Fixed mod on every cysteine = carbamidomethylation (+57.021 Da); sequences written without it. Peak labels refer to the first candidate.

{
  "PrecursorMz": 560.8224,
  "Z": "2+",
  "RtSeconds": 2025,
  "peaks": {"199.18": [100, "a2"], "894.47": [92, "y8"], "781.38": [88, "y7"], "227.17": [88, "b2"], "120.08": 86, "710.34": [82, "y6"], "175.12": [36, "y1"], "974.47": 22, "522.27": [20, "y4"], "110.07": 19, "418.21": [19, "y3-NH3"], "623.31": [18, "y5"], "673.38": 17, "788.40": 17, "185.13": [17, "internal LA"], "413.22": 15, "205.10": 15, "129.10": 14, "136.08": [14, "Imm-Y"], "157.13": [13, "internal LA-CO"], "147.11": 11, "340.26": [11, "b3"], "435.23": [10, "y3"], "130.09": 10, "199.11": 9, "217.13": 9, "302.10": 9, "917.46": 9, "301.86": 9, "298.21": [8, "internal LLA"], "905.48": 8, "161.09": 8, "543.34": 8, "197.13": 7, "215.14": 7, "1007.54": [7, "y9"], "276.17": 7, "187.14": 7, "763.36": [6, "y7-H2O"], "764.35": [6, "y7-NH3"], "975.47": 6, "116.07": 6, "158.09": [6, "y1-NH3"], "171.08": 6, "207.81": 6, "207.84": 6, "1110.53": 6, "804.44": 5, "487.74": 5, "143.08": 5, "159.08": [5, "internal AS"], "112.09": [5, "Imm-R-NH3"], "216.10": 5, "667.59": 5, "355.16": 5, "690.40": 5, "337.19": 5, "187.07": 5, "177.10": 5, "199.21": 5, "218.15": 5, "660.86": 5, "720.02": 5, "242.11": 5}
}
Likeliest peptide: LLLASTSPYR, probability 0.99
Modified residues: none; Calculated mass: 1119.6288 Da; Precursor error: +1.3 ppm; Share of listed intensity explained: 60%; Bond coverage: 8 of 9; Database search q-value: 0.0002; Neutral mass: 1119.630 Da

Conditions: Enzyme: trypsin. Instrument: Q Exactive (fragmentation by HCD).